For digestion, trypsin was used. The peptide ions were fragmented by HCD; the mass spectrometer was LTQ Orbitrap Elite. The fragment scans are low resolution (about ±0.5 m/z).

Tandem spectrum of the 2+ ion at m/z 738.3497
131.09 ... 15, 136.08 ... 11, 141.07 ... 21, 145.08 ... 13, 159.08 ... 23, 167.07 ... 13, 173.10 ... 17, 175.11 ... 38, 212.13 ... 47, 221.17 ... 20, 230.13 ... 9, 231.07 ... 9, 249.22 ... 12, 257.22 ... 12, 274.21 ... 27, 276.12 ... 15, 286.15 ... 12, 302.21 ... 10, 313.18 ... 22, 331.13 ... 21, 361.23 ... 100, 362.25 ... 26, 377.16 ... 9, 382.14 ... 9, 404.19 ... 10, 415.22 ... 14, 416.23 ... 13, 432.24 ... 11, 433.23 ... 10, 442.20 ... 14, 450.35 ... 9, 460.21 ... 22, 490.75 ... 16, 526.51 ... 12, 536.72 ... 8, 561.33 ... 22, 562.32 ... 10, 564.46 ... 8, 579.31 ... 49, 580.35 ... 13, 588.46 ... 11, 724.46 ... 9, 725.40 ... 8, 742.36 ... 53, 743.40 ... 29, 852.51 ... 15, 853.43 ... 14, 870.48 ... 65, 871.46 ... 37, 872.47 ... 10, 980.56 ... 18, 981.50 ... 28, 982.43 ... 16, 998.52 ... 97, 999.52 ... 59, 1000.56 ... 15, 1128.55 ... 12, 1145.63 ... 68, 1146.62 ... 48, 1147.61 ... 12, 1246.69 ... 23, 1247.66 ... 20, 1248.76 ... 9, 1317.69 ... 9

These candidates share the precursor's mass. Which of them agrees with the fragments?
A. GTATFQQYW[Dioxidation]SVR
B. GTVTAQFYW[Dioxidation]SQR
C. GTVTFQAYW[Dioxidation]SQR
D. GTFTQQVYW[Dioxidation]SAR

Answer: A

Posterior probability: 0.90
Peak identities: a2 (131.09) | imm(Y) (136.08) | b2-H2O (141.07) | b2 (159.08) | y1 (175.11) | b3-H2O (212.13) | b3 (230.13) | y2-NH3 (257.22) | y2 (274.21) | b4-H2O (313.18) | b4 (331.13) | y3 (361.23) | y3 M+1 (362.25) | a5 (450.35) | b5-H2O (460.21) | y4-H2O (561.33) | y4 (579.31) | y4 M+1 (580.35) | y5 (742.36) | y5 M+1 (743.40) | y6 (870.48) | y6 M+1 (871.46) | y7-NH3 (981.50) | y7-NH3 M+1 (982.43) | y7 (998.52) | y7 M+1 (999.52) | y8-NH3 (1128.55) | y8 (1145.63) | y8 M+1 (1146.62) | y9 (1246.69) | y9 M+1 (1247.66) | y10 (1317.69)